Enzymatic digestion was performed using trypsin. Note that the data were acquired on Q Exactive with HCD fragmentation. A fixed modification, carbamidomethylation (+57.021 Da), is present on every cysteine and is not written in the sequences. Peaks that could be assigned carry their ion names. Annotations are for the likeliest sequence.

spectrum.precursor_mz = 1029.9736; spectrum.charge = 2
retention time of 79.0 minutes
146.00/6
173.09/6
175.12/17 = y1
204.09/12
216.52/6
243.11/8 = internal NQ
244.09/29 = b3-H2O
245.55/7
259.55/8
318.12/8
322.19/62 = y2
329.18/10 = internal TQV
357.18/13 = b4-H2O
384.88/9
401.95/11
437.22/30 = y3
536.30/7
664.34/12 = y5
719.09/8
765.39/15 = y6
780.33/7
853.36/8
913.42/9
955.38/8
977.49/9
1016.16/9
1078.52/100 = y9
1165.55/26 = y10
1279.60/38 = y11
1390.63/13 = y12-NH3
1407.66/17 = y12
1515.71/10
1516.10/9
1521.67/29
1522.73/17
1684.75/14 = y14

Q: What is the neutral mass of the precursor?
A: 2057.933 Da [(m/z − 1.00728) × 2].

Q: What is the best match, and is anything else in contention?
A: SSSIYNQNSPTDTQVDFR
Estimated confidence: highly likely, 90%

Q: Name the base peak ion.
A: Peak m/z 1078.52 -> y9: the last 9 residues (PTDTQVDFR), charge 1+.

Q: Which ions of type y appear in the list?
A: y1, y2, y3, y5, y6, y9, y10, y11, y12 and y14.

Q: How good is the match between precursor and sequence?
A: With a calculated m/z of 1029.9718, the error comes to +1.8 ppm.